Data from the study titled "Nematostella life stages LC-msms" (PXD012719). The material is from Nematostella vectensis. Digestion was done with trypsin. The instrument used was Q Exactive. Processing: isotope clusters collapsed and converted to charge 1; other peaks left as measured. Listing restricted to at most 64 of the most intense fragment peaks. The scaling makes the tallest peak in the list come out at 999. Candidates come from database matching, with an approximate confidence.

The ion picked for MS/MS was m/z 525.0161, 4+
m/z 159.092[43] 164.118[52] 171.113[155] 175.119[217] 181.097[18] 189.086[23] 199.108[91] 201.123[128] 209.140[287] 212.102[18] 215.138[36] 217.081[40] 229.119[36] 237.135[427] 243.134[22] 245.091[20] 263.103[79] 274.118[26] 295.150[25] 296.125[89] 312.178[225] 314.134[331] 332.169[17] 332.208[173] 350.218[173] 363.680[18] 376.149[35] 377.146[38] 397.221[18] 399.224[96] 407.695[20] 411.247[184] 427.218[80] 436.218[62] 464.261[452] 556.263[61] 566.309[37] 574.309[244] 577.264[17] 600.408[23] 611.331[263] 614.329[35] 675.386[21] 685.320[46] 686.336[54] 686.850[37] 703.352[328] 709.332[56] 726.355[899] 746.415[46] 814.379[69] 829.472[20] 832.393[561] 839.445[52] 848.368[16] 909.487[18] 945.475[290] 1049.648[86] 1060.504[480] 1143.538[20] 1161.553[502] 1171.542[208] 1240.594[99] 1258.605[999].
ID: HVINFDLPTDIEEYVHR
Estimated confidence: almost certain
Competing matches: none in contention
Mods: none
Intensity explained: 89%
Cleavages seen: 15 of 16
Species: Nematostella vectensis
Precursor neutral mass: 2096.035 Da
Residues the ladder does not order: H1-V2
Fragment annotation:
PT-CO internal 171.11
y1 175.12
PT-H2O internal 181.10
TD-CO internal 189.09
PT internal 199.11
DL-CO internal 201.12
a2 209.14
IE-CO internal 215.14
TD internal 217.08
DL internal 229.12
b2 237.14
IE internal 243.13
FD internal 263.10
y2-NH3 295.15
PTD-H2O internal 296.13
y2 312.18
PTD internal 314.13
b3-H2O 332.21
b3 350.22
b6(2+) 363.68
NFD internal 377.15
y6-H2O(2+) 407.70
y3 411.25
DLPT internal 427.22
b4 464.26
PTDIE internal 556.26
y4 574.31
b5 611.33
y5 703.35
b6-NH3 709.33
b6 726.36
y6-H2O 814.38
y6 832.39
b7 839.45
y7 945.48
y8 1060.50
y9-H2O 1143.54
y9 1161.55
y10-H2O 1240.59
y10 1258.61